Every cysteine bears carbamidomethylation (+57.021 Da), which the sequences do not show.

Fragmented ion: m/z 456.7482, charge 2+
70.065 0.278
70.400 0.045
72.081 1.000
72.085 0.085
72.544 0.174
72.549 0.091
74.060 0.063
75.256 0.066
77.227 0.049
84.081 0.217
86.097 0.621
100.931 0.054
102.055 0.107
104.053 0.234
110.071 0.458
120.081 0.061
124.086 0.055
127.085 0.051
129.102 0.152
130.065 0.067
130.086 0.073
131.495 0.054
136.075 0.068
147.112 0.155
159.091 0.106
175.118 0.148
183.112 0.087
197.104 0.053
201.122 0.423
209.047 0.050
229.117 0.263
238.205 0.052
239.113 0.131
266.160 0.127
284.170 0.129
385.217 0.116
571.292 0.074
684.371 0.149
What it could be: {"VEIWTHK": "very strong, 99%"}
Modifications: none | Calculated monoisotopic mass: 911.4865 Da | Precursor error: -5.1 ppm | Intensity explained: 71% | Backbone bonds with an ion: 5 of 6 | Protein's organism: Nitrospira moscoviensis | Stretches of unproven order: V1-E2
Labelled peaks:
72.081 → immonium V
74.060 → immonium T
84.081 → immonium K-NH3
86.097 → immonium L/I
102.055 → immonium E
110.071 → immonium H
129.102 → y1-H2O
130.086 → y1-NH3
147.112 → y1
159.091 → immonium W
201.122 → a2
229.117 → b2
239.113 → int. TH
266.160 → y2-H2O
284.170 → y2
385.217 → y3
571.292 → y4
684.371 → y5

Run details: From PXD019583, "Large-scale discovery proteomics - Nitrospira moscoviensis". The sample analysed here came from Nitrospira moscoviensis. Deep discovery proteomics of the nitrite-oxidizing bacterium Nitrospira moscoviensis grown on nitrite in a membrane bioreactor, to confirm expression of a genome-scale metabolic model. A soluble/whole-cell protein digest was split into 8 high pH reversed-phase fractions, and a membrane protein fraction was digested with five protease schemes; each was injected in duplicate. Sample conditions: run type: fraction series; strain: M-1; genome: NZ_CP011801.1; material: cells; medium: NOB mineral salts medium with nitrite; setting: membrane bioreactor, steady state; extract: soluble protein fraction, high pH reversed-phase fractionated; fraction: high pH fraction 4. The protease here was trypsin. Instrument | Q Exactive.